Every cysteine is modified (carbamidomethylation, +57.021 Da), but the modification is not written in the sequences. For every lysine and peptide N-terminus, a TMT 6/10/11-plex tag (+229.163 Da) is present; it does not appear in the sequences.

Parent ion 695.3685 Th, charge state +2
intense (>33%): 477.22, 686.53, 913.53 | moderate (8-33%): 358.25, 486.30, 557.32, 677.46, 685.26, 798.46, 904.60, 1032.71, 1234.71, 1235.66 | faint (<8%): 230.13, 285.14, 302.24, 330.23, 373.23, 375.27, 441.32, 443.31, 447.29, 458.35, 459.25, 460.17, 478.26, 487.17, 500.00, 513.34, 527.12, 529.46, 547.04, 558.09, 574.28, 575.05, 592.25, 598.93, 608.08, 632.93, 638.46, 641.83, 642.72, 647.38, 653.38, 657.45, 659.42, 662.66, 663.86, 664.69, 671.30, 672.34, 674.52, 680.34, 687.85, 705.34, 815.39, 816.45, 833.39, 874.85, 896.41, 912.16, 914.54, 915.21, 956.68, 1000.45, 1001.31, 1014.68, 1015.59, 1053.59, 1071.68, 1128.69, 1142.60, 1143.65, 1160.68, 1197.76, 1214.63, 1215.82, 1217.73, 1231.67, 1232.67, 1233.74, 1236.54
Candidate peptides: {"QQAQIDSAGSR": "high"}
Modifications: only the fixed ones
Elemental formula: C53[13C]4H97N18[15N]O21
Error: +1.0 ppm
Matched intensity: 71%
Organism: Paratrimastix pyriformis
Measured neutral mass: 1388.722 Da
Stretches of unproven order: S10-R11
Identified fragments: 230.13 y5-H2O++, 302.24 y3-NH3+, 330.23 a1+, 358.25 b1+, 459.25 y5-H2O+, 460.17 y5-NH3+, 477.22 y5+, 478.26 y5+ M+1, 486.30 b2+, 487.17 b2+ M+1, 557.32 b3+, 592.25 y6+, 657.45 a4+, 685.26 b4+, 686.53 parent-H2O++, 705.34 y7+, 798.46 b5+, 816.45 y8-NH3+, 833.39 y8+, 896.41 b6-NH3+, 904.60 y9+, 913.53 b6+, 914.54 b6+ M+1, 1000.45 b7+, 1001.31 b7+ M+1, 1071.68 b8+, 1128.69 b9+

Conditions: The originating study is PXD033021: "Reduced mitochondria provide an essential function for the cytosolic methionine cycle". Sample organism: Paratrimastix pyriformis. Sample conditions: material: cells; tmt channels: differential centrifugation subcellular fractions (LOPIT). Proteolysis: trypsin. For these measurements the instrument was Orbitrap Fusion and fragmentation was done by CID. The fragment scans are low resolution (about ±0.5 m/z).